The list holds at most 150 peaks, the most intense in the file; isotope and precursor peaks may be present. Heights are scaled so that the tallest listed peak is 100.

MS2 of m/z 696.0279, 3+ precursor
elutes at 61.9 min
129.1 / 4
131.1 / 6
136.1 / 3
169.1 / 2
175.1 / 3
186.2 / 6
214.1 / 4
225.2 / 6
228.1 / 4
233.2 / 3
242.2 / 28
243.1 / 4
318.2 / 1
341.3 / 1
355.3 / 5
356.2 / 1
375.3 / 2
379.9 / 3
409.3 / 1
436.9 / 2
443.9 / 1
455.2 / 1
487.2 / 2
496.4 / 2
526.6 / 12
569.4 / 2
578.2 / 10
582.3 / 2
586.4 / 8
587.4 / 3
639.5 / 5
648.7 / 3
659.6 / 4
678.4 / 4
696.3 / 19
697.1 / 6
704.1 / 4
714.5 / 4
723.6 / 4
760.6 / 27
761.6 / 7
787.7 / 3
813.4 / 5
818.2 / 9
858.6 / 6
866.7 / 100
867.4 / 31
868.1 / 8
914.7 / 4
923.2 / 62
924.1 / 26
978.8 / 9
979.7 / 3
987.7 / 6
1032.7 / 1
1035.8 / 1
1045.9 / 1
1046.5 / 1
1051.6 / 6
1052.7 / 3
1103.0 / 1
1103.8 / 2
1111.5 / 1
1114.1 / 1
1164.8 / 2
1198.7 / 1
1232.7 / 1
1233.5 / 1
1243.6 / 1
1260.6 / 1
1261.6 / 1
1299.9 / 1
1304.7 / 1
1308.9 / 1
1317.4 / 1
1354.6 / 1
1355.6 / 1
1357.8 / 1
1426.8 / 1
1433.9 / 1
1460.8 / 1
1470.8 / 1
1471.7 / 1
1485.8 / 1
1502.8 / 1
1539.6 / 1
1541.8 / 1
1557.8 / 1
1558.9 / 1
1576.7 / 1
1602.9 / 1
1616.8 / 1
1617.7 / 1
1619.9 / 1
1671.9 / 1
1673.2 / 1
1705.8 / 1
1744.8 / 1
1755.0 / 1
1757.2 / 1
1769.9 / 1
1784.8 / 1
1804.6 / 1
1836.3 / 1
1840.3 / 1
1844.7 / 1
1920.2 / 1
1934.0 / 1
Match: IQLPDLENQRNFNELSR, very high
Mods: none | Matched intensity: 56% | Cleavages seen: 8 of 16 | Source protein: F-box only protein 31 (FBXO31, Q5XUX0) | Residues: 352-368 | Protein's organism: Homo sapiens | Measured neutral mass: 2085.062 Da | Residues the ladder does not order: I1-Q2, N8-Q9, R10-S16
Fragment annotation:
866.7	y14++
923.2	y15++
242.2	b2+
760.6	y12++
526.6	b9++
578.2	y14+++
978.8	y16-NH3++
818.2	y13++
1051.6	b9+
225.2	b2-NH3+
639.5	y10++
355.3	b3+
214.1	a2+
704.1	y11++
1052.7	b9+ iso1
175.1	y1+
356.2	b3+ iso1

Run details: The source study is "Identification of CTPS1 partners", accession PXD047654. The sample comes from Homo sapiens. Experimental condition: strain: HEK293T; material: cells; extract: GFP-Trap immunoprecipitate, on-bead tryptic digest. Cleaved with trypsin. Acquired on Orbitrap Fusion with HCD. Fragments were measured at unit resolution, so match them within 0.5 m/z.